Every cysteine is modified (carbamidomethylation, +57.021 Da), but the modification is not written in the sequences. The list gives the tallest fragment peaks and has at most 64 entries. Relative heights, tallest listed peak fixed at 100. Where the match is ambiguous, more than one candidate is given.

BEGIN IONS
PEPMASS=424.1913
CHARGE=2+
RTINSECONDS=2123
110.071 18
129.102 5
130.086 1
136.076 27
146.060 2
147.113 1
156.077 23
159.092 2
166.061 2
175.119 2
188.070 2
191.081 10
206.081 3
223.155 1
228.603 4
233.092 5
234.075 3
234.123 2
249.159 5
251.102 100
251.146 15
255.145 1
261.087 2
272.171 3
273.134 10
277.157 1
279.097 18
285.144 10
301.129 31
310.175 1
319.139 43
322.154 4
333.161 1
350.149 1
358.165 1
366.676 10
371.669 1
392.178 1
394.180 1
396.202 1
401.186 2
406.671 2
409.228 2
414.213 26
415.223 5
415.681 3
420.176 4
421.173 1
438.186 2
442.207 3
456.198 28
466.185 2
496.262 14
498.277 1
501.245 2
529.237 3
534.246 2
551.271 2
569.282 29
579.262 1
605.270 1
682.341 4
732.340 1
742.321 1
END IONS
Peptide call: DYLHYH
Chance of being right: 95%
Monoisotopic mass: 846.3661 Da | Bond coverage: 5 of 5 | Source protein: Actin-related protein 2/3 complex subunit 2 (ARPC2, O15144) | Taxon: Homo sapiens | Stretches of unproven order: none
Peaks accounted for: 110.071 is imm. H, 136.076 is imm. Y, 156.077 is y1, 251.102 is a2, 261.087 is b2-H2O, 279.097 is b2, 285.144 is y4++, 301.129 is y2-H2O, 319.139 is y2, 366.676 is y5++, 392.178 is b3, 414.213 is int(YLH), 415.681 is precursor-NH3++, 438.186 is y3-H2O, 456.198 is y3, 501.245 is a4, 529.237 is b4, 551.271 is y4-H2O, 569.282 is y4, 732.340 is y5

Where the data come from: Sample source (organism): Homo sapiens. The technique used to fragment the peptides was HCD.